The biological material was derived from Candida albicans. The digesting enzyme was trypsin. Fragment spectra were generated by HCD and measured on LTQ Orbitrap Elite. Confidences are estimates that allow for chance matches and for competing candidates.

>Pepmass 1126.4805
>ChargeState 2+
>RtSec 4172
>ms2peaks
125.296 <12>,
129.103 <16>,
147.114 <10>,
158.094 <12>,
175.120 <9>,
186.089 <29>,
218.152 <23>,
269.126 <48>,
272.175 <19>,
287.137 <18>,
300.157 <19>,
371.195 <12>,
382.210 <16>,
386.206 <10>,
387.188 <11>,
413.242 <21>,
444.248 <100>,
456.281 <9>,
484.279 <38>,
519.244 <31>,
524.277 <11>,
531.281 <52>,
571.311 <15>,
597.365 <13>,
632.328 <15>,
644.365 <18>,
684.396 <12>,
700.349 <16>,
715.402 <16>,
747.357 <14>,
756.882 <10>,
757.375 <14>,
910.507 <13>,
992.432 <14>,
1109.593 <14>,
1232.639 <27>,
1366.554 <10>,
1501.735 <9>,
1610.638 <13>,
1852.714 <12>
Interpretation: NATINQDENMENMDIDQEK
Assignment confidence: 99%
Theoretical neutral mass: 2250.9369 Da
Error: +4.2 ppm
Share of listed intensity explained: 34%
Bond coverage: 9 of 18
Source protein: SnoRNA-binding rRNA-processing protein (ENP1, A0A1D8PRE0)
Position in protein: 398-416
Observed mass: 2250.946 Da
Order taken from the database: N1-A2, I4-Q6, D7-E8, N9-E11, N12-M13, D16-E18
What each peak is:
- y1-H2O, 129.103
- y1, 147.114
- a2, 158.094
- b2, 186.089
- b3-H2O, 269.126
- b3, 287.137
- b4-H2O, 382.210
- y3-H2O, 386.206
- y3-NH3, 387.188
- y4, 519.244
- y5, 632.328
- y6, 747.357
- y8, 992.432
- y11, 1366.554
- y13, 1610.638